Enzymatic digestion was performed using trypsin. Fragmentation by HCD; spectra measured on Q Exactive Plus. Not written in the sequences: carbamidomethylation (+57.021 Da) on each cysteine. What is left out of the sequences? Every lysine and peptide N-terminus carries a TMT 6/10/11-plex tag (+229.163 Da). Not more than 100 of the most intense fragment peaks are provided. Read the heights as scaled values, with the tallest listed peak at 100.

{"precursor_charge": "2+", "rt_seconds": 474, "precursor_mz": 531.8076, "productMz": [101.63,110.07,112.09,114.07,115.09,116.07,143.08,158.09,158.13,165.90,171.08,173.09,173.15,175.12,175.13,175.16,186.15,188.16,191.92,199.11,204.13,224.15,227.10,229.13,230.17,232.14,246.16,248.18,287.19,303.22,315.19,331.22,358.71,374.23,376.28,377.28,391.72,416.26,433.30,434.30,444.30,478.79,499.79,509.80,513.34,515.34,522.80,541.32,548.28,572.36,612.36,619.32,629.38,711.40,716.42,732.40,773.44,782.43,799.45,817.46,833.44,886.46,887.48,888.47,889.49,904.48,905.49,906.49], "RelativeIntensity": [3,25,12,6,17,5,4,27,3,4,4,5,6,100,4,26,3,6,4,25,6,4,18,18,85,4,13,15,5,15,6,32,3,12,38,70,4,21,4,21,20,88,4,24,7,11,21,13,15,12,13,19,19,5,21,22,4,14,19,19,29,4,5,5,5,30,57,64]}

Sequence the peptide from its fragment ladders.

Since the precursor at m/z 531.8076 has charge 2+, its neutral mass is 1061.601 Da.

y series (read from the C-terminus; start 19.018, water plus a proton):
y1 175.12: +156.10 = R
y2 246.16: +71.04 = A
y? 548.28: +302.12 = a gap (residues unknown)
y? 619.32: +71.04 = A
y? 732.40: +113.08 = L/I
Mass difference, last y ion to MH+: 330.21 = T with the terminal +229.16

From the N-terminus, the b series, with one proton (1.007) as its origin:
b1 331.22: +330.21 = T with the terminal +229.16
b2 444.30: +113.08 = L/I
b3 515.34: +71.04 = A
b4 572.36: +57.02 = G
b5 629.38: +57.02 = G
b6 716.42: +87.04 = S
b7 817.46: +101.04 = T
Beyond the last b ion, up to the whole peptide (MH+, less water): 227.14 = perhaps A + R, or L/I + N, or Q + V (order unknown)

This spectrum was matched to TLAGGSTAR, which has a computed mass of 1061.603 Da. These steps cannot tell L from I.

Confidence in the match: 0.99
Matched peaks: 175.12 [y1]; 246.16 [y2]; 548.28 [y6]; 619.32 [y7]; 732.40 [y8]; 331.22 [b1]; 444.30 [b2]; 515.34 [b3]; 572.36 [b4]; 629.38 [b5]; 716.42 [b6]; 817.46 [b7]; 158.09 [y1-NH3]; 229.13 [y2-NH3]; 799.45 [b7-H2O]; 303.22 [a1]; 522.80 [precursor-H2O²⁺]; 112.09 [imm(R-NH3)]; 230.17 [cleaved tag]